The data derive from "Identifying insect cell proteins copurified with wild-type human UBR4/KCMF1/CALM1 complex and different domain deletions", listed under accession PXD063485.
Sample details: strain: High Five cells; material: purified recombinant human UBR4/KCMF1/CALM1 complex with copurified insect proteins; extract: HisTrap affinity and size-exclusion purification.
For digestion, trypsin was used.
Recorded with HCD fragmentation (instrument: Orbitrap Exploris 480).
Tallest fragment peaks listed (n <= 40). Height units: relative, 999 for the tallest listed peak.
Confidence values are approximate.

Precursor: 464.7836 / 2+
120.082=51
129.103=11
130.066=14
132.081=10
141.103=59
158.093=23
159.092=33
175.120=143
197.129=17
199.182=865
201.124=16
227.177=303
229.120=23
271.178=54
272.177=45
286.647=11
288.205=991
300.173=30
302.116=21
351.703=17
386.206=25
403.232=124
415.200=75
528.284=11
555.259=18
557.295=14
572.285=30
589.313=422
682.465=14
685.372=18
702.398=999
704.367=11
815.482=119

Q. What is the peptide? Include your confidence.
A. LIIWDIR
Probability correct: 0.99

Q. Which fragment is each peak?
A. 702.398 = y5; 288.205 = y2; 199.182 = a2; 589.313 = y4; 227.177 = b2; 175.120 = y1; 403.232 = y3; 815.482 = y6; 415.200 = int. IWD; 271.178 = y2-NH3; 272.177 = int. IW-CO; 159.092 = imm W; 300.173 = int. IW; 572.285 = y4-NH3; 386.206 = y3-NH3; 158.093 = y1-NH3; 229.120 = int. DI; 302.116 = int. WD; 685.372 = y5-NH3; 351.703 = y5^2; 201.124 = int. DI-CO; 528.284 = int. IIWD; 286.647 = y4-NH3^2

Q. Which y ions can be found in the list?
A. y1, y2, y3, y4, y5 and y6.

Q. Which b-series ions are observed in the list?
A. b2.

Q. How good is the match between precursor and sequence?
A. The calculated m/z equals 464.7844; accordingly, the error equals -1.7 ppm.